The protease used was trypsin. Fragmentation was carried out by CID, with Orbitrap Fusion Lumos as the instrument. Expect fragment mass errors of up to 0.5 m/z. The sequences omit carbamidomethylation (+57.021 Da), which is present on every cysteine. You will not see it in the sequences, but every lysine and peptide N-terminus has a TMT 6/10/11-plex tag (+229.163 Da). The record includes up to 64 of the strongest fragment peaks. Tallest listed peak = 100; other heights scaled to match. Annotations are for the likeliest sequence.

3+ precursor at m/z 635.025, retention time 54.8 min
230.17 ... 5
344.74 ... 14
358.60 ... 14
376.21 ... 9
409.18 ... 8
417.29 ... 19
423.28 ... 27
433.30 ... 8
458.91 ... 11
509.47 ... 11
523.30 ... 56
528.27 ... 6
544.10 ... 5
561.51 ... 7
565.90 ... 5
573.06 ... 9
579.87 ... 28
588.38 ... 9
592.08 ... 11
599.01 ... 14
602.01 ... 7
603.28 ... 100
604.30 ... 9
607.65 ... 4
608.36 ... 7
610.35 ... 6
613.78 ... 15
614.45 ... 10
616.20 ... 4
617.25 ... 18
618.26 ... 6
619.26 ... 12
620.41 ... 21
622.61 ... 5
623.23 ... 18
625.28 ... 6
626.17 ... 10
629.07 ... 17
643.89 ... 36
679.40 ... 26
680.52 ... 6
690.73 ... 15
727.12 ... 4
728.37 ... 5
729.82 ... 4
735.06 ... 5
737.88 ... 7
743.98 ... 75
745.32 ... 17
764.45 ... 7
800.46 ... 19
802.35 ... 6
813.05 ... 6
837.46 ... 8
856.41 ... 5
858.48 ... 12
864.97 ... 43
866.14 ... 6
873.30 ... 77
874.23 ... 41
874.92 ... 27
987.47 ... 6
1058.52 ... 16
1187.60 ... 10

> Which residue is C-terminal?
Arginine, R.

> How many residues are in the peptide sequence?
Peptide length = 12 residues.

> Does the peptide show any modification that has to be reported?
No, none to report.

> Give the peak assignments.
b2^2	358.60
y3	417.29
b3^2	423.28
b4^2	458.91
b5^2	523.30
y4-H2O	528.27
b6^2	579.87
y5	617.25
y5 M+1	618.26
parent-H2O^3	629.07
b7^2	643.89
b8^2	679.40
y6-NH3	728.37
b9-H2O^2	735.06
b9^2	743.98
y6	745.32
b10^2	800.46
y7	858.48
b11^2	864.97
y8	987.47
y9	1058.52
y10	1187.60

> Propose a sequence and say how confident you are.
KEEAEIQAELER (high, 99%)

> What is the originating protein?
Serine/threonine-protein kinase tousled-like 1 (TLK1, Q9UKI8), residues 412 to 423 (other genes whose proteins hold it: 1).

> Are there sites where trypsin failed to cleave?
The number of missed sites is 1: after K1.

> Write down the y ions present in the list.
y3, y5, y6, y7, y8, y9 and y10.